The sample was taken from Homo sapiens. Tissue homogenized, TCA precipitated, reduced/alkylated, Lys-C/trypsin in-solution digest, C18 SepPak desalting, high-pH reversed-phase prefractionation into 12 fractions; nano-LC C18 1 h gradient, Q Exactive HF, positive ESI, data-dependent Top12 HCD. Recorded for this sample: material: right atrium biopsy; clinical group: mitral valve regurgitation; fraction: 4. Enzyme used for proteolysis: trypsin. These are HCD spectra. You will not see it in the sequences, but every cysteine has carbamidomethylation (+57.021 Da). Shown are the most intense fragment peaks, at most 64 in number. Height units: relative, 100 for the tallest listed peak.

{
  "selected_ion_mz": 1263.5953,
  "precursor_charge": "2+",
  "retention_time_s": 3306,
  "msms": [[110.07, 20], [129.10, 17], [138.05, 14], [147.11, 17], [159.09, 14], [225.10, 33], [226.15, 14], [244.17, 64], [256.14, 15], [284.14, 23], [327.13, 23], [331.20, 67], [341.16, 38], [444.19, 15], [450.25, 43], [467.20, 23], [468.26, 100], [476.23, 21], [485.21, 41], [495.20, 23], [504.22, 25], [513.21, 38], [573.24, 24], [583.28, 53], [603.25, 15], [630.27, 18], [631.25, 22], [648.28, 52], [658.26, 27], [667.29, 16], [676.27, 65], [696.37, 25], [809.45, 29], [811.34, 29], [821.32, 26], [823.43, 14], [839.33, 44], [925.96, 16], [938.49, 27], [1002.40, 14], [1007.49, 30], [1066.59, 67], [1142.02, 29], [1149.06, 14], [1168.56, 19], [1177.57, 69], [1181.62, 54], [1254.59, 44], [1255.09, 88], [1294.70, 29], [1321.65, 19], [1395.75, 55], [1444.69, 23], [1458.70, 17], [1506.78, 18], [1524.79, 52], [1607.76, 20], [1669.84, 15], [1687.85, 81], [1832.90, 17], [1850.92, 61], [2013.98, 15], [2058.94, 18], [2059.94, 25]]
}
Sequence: GDGPWYYYETIDKELIDHSPK (prob. 99%)
Mods: none; Chemical formula: C117H164N26O37; Calculated mass: 2525.1751 Da; Precursor mass error: +0.4 ppm; Explained intensity: 87%; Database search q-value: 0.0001; Protein match: NADH dehydrogenase [ubiquinone] 1 beta subcomplex subunit 5, mitochondrial (NDUFB5, O43674); Residues: 164-184; Organism: Homo sapiens; Measured neutral mass: 2525.176 Da; Stretches of unproven order: G1-D2
Explained peaks:
| m/z | ion |
|---|---|
| 110.07 | immonium H |
| 129.10 | y1-18 |
| 147.11 | y1 |
| 159.09 | immonium W |
| 225.10 | int HS |
| 226.15 | y2-18 |
| 244.17 | y2 |
| 256.14 | int PW-28 |
| 284.14 | int PW |
| 327.13 | b4 |
| 331.20 | y3 |
| 341.16 | int GPW |
| 450.25 | y4-18 |
| 468.26 | y4 |
| 485.21 | a5 |
| 495.20 | b5-18 |
| 504.22 | int GPWY |
| 513.21 | b5 |
| 583.28 | y5 |
| 648.28 | a6 |
| 658.26 | b6-18 |
| 676.27 | b6 |
| 696.37 | y6 |
| 809.45 | y7 |
| 811.34 | a7 |
| 821.32 | b7-18 |
| 839.33 | b7 |
| 925.96 | y15^2+ |
| 938.49 | y8 |
| 1002.40 | b8 |
| 1007.49 | y16^2+ |
| 1066.59 | y9 |
| 1142.02 | b19^2+ |
| 1149.06 | y18^2+ |
| 1168.56 | y19-18^2+ |
| 1177.57 | y19^2+ |
| 1181.62 | y10 |
| 1254.59 | prec-18^2+ |
| 1255.09 | prec-17^2+ |
| 1294.70 | y11 |
| 1395.75 | y12 |
| 1506.78 | y13-18 |
| 1524.79 | y13 |
| 1669.84 | y14-18 |
| 1687.85 | y14 |
| 1832.90 | y15-18 |
| 1850.92 | y15 |
| 2013.98 | y16 |
| 2058.94 | b17 |
| 2059.94 | b17 13C |